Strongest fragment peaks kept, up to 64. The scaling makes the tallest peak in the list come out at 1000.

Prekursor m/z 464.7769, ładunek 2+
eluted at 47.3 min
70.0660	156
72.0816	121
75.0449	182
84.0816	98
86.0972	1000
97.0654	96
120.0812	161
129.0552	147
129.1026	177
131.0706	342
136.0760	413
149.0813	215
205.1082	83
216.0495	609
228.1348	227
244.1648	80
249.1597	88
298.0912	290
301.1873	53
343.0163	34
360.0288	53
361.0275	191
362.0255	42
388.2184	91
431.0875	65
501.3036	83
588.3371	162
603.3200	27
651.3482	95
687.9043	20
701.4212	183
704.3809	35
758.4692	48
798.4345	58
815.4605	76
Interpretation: LNLSLSGPK, confident
Molecular formula: C41H73N11O13 | Error: +0.3 ppm | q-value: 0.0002 | Organism: Plasmodium falciparum | Order not fixed by the main ion series: P8-K9
Peak labels: 244.1648 (y2), 301.1873 (y3), 388.2184 (y4), 501.3036 (y5), 588.3371 (y6), 701.4212 (y7), 815.4605 (y8), 228.1348 (b2), 129.1026 (y1-H2O), 798.4345 (y8-NH3), 70.0660 (P immonium), 84.0816 (K-NH3 immonium), 86.0972 (L/I immonium)

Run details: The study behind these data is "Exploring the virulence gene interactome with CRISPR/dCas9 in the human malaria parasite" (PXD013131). The sample analysed here came from Plasmodium falciparum 3D7. Formaldehyde cross-linked ring-stage parasites, nuclear chromatin sonicated, anti-HA immunoprecipitation of dCas9-3HA, on-bead trypsin/LysC digestion, C18 StageTip desalting; nanoLC-MS/MS data-dependent label-free on Q Exactive HF-X. Sample details: strain: 3D7. Proteins were digested with trypsin. Fragmentation: HCD; instrument: Q Exactive HF-X.